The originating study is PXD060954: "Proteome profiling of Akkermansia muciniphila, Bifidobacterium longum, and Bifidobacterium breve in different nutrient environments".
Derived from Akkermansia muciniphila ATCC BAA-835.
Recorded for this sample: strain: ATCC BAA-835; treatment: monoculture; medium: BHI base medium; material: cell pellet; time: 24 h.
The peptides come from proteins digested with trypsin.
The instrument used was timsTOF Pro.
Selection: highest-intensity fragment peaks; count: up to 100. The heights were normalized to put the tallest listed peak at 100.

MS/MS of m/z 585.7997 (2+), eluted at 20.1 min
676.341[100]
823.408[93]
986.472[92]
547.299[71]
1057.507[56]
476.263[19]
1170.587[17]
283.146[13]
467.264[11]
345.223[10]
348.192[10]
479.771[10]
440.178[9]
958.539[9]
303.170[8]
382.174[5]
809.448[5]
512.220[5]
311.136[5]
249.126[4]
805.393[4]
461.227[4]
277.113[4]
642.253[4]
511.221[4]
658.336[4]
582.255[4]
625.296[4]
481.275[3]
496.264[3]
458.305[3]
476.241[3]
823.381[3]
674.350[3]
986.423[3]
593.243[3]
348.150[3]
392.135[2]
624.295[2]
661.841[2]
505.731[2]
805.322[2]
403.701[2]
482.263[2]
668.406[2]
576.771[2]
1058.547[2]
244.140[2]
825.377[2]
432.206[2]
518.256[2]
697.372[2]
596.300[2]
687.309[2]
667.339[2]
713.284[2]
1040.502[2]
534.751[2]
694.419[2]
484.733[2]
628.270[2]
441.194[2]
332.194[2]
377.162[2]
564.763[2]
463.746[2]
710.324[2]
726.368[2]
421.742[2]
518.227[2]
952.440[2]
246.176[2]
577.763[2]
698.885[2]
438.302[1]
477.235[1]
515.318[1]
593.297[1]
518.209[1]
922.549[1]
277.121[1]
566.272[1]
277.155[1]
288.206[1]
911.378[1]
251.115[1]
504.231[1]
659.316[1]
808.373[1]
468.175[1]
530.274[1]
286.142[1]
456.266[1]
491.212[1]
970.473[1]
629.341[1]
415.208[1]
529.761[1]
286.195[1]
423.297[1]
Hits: {"IAYFEAMGLR": "99%"}
Mods: none | Calculated monoisotopic mass: 1169.5903 Da | Intensity explained: 71% | Cleavages seen: 7 of 9 | Protein match: Orotidine-5'-phosphate decarboxylase (Amuc_1223, B2URG3) | Protein positions: 61-70 | Protein's organism: Akkermansia muciniphila | Termini: one end was not made by the enzyme
Assigned peaks: 311.136 internal YF, 345.223 y(3), 348.192 b(3), 382.174 internal AYF, 440.178 internal YFE, 476.263 y(4), 484.733 y(8)-H2O²⁺, 530.274 y(5)-NH3, 547.299 y(5), 596.300 a(5), 624.295 b(5), 658.336 y(6)-H2O, 659.316 y(6)-NH3, 676.341 y(6), 805.393 y(7)-H2O, 808.373 b(7)-H2O, 823.408 y(7), 986.472 y(8), 1057.507 y(9), 1170.587 p